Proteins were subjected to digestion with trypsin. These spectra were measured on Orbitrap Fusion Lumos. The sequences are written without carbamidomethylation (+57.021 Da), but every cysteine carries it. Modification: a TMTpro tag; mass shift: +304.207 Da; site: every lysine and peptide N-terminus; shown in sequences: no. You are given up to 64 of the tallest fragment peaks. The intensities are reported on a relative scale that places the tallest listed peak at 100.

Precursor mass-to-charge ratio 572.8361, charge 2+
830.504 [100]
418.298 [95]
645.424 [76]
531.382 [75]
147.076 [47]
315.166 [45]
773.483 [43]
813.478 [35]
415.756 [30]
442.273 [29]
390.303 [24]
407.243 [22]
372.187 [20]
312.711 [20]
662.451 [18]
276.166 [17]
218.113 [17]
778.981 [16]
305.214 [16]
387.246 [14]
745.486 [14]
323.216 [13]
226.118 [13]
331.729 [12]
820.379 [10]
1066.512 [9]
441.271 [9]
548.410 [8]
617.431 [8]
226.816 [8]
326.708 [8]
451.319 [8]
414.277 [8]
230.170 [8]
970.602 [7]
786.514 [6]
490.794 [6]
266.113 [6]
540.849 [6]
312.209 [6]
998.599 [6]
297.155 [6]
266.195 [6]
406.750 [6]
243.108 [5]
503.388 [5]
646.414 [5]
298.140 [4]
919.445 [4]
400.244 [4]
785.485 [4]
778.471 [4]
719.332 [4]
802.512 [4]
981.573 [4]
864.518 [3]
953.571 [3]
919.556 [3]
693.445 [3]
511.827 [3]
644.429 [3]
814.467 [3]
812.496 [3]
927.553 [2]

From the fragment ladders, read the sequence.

The precursor, m/z 572.8361 with charge state 2+, has neutral mass 1143.658 Da.

Reading the y ions from the C-terminus, with water plus a proton (19.018) as the start:
y1 147.076: +128.058 = Q
y2 218.113: +71.037 = A
y3 315.166: +97.053 = P
y4 372.187: +57.021 = G
From: last y ion; to: whole peptide (MH+); difference: 772.48 = unidentified residues

b series, read from the N-terminus, starting from a proton (1.007):
b1 418.298: +417.291 = L/I with the terminal +304.21
b2 531.382: +113.084 = L/I
b3 645.424: +114.042 = N
b4 773.483: +128.059 = Q
b5 830.504: +57.021 = G
b6 927.553: +97.049 = P
b7 998.599: +71.046 = A
What remains between the final b ion and the whole peptide (MH+, less water)? 128.06 = Q

The spectrum is assigned to LLNQGPAQ, calculated mass 1143.657 Da. The masses do not tell L from I, so that choice is not read from the ladders.

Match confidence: 0.99
Annotation:
  147.076 y1
  218.113 y2
  226.118 internal GPA
  243.108 internal NQ
  297.155 y3-H2O
  298.140 y3-NH3
  305.214 intact tag
  315.166 y3
  372.187 y4
  390.303 a1
  418.298 b1
  503.388 a2
  531.382 b2
  617.431 a3
  645.424 b3
  745.486 a4
  773.483 b4
  802.512 a5
  812.496 b5-H2O
  813.478 b5-NH3
  830.504 b5
  927.553 b6
  970.602 a7
  981.573 b7-NH3
  998.599 b7
Likely also present: HPLFVTNVDDTR (3+, m/z 573.31): y2 276.166, y6 719.332, y7 820.379, y8 919.445, y9 1066.512